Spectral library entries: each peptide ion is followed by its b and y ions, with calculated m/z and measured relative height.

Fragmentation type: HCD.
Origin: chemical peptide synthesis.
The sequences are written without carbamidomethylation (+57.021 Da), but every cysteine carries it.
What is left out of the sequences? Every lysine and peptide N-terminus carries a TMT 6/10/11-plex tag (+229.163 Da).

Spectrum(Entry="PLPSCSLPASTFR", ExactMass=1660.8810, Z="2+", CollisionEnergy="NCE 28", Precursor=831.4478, mz=np.array([440.3070, 1222.5885, 984.5386, 175.1190, 678.3569, 871.4545, 791.4410, 1335.6726, 1487.7766, 327.2230, 784.4225, 878.4730, 1038.5037, 322.1874, 1152.6284, 1239.6605, 1340.7081, 423.2350, 510.2671, 624.3918]), RelativeIntensity=np.array([999, 589, 250, 180, 140, 110, 50, 50, 50, 40, 40, 40, 40, 30, 30, 30, 30, 20, 20, 20]), ann=["b2", "y11", "b7", "y1", "y6", "b6", "y7", "y12", "b12", "b1", "b5", "y8", "y9", "y2", "b9", "b10", "b11", "y3", "y4", "b4"])

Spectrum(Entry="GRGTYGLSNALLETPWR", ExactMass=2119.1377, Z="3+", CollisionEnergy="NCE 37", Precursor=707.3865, mz=np.array([568.3065, 175.1190, 603.8251, 559.2987, 801.4254, 688.3413, 914.5094, 458.2510, 511.2850, 660.3671, 411.2270, 821.4467, 985.5466, 1135.6057, 467.7690, 1099.5895, 1186.6215, 781.4304, 1206.6428, 287.1917, 934.5308, 716.9091, 1021.5628, 222.1500, 601.3619, 229.6292]), RelativeIntensity=np.array([999, 629, 629, 569, 490, 340, 310, 290, 280, 250, 210, 170, 170, 160, 150, 110, 110, 100, 100, 90, 90, 80, 60, 50, 50, 40]), ann=["b9^2", "y1", "b10^2", "y4", "y6", "y5", "y7", "y3", "b8^2", "b11^2", "b6^2", "b6", "y8", "b9", "b7^2", "y9", "y10", "b13^2", "b10", "b1", "b7", "b12^2", "b8", "b2^2", "b4", "y3^2"])

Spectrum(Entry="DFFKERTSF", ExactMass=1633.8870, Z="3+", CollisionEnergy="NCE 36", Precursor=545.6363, mz=np.array([645.8558, 498.7996, 563.3209, 572.3217, 345.1971, 492.2656, 166.0863, 510.2671, 253.1183, 639.3097, 996.5676]), RelativeIntensity=np.array([999, 869, 769, 509, 490, 350, 260, 220, 170, 140, 30]), ann=["y8^2", "b4^2", "b5^2", "y7^2", "b1", "b2", "y1", "y4", "y2", "y5", "y6"])

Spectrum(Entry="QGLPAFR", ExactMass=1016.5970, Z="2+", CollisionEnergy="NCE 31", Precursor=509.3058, mz=np.array([528.3343, 175.1190, 696.4242, 843.4926, 660.3828, 490.2773, 358.2288, 415.2502, 603.3613, 625.3871, 322.1874]), RelativeIntensity=np.array([999, 889, 829, 480, 470, 310, 280, 190, 50, 30, 20]), ann=["b3", "y1", "b5", "b6", "y6", "y4", "b1", "b2", "y5", "b4", "y2"])

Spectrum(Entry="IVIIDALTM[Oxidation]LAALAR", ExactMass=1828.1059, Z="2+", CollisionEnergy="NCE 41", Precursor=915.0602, mz=np.array([343.2543, 442.3227, 555.4067, 175.1190, 783.5178, 854.5549, 668.4908, 614.3984, 967.6389, 501.3144, 430.2773, 246.1561, 359.2401, 1068.6866, 1387.7977]), RelativeIntensity=np.array([999, 879, 460, 430, 410, 290, 130, 80, 80, 70, 60, 50, 40, 30, 10]), ann=["b1", "b2", "b3", "y1", "b5", "b6", "b4", "y6", "b7", "y5", "y4", "y2", "y3", "b8", "y13"])

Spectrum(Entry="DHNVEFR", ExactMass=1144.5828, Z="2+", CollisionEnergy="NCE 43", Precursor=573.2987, mz=np.array([322.1874, 801.4002, 596.2990, 345.1971, 175.1190, 482.2561, 824.4100, 695.3674, 348.1873, 664.3413, 412.7086, 550.2984, 451.2299, 401.2037]), RelativeIntensity=np.array([999, 749, 619, 609, 589, 480, 220, 200, 170, 150, 100, 100, 70, 20]), ann=["y2", "y6", "b3", "b1", "y1", "b2", "b5", "b4", "b4^2", "y5", "b5^2", "y4", "y3", "y6^2"])

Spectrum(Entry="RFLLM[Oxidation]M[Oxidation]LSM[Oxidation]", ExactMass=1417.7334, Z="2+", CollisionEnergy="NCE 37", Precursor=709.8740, mz=np.array([253.0853, 166.0532, 453.7753, 759.5079, 527.2930, 386.2713, 380.2576, 906.5433, 583.8350, 533.3397, 366.1693, 627.3510, 1053.5786]), RelativeIntensity=np.array([999, 784, 708, 506, 405, 266, 228, 202, 164, 139, 101, 89, 63]), ann=["y2", "y1", "b5^2", "b4", "b6^2", "b1", "b4^2", "b5", "b7^2", "b2", "y3", "b8^2", "b6"])

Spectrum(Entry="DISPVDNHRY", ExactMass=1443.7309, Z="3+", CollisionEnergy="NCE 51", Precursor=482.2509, mz=np.array([345.1971, 458.2812, 545.3132, 589.2841, 338.1823, 475.2412, 704.3110, 238.1242]), RelativeIntensity=np.array([999, 360, 320, 70, 50, 40, 30, 10]), ann=["b1", "b2", "b3", "y4", "y2", "y3", "y5", "y3^2"])

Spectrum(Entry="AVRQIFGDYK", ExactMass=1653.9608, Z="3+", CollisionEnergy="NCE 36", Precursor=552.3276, mz=np.array([558.8218, 539.3391, 711.3875, 376.2757, 858.4559, 278.6920, 654.3660, 342.7213, 556.3768, 400.2757, 472.7976, 301.2073, 399.2634, 640.3535, 971.5400, 684.4354, 1116.6364, 429.7316, 501.3083, 1099.5985, 270.1732, 797.5195]), RelativeIntensity=np.array([999, 799, 320, 190, 180, 150, 90, 80, 80, 70, 70, 60, 60, 50, 50, 40, 40, 30, 30, 30, 20, 20]), ann=["b8^2", "y2", "y4", "y1", "y5", "b3^2", "y3", "b4^2", "b3", "b2", "b6^2", "b1", "b5^2", "b9^2", "y6", "b4", "b8", "y5^2", "b7^2", "y7", "y2^2", "b5"])

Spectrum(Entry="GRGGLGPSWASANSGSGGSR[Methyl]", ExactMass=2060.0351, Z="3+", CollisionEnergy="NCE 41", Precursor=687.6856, mz=np.array([189.1346, 621.2951, 549.3063, 456.2667, 534.2631, 735.3380, 584.8249, 893.4072, 911.5260, 964.4443, 806.3751, 628.3409, 477.2416, 936.9611, 287.1917, 390.2096, 727.4412, 364.2242, 412.7506, 720.8809, 1150.5236, 663.8594, 557.3357, 333.1881, 222.1500, 836.4236, 279.1715, 276.1666]), RelativeIntensity=np.array([999, 919, 899, 889, 759, 729, 639, 579, 529, 519, 490, 400, 380, 360, 350, 310, 310, 290, 280, 140, 140, 130, 110, 100, 80, 80, 70, 60]), ann=["y1", "y7", "b9^2", "b8^2", "y6", "y8", "b10^2", "y10", "b8", "y11", "y9", "b11^2", "y5", "b19^2", "b1", "y4", "b6", "b6^2", "b7^2", "b13^2", "y12", "b12^2", "b4", "y3", "b2^2", "b16^2", "b4^2", "y2"])

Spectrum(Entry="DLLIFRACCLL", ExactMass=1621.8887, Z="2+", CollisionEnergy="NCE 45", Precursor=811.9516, mz=np.array([345.1971, 571.3653, 458.2812, 684.4493, 1165.6221, 831.5178, 1052.5380, 1278.7061, 939.4539, 132.1019, 494.3131, 792.3855, 245.1860, 405.2166]), RelativeIntensity=np.array([999, 839, 589, 440, 90, 80, 60, 60, 40, 30, 30, 30, 20, 20]), ann=["b1", "b3", "b2", "b4", "y9", "b5", "y8", "y10", "y7", "y1", "b6^2", "y6", "y2", "y3"])

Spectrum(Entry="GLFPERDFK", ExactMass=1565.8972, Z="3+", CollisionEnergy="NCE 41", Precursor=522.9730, mz=np.array([547.3442, 400.2757, 523.3442, 376.2757, 287.1917, 638.3711, 522.7874, 397.7397, 773.4395, 510.7874, 465.2740, 584.3217, 1020.5676, 640.8636, 644.3969, 794.4722, 1167.6360]), RelativeIntensity=np.array([999, 839, 420, 350, 310, 290, 210, 170, 120, 110, 70, 60, 50, 30, 20, 10, 10]), ann=["b3", "b2", "y2", "y1", "b1", "y3", "b7^2", "y4^2", "b5", "y6^2", "b6^2", "y7^2", "y6", "y8^2", "b4", "y4", "y7"])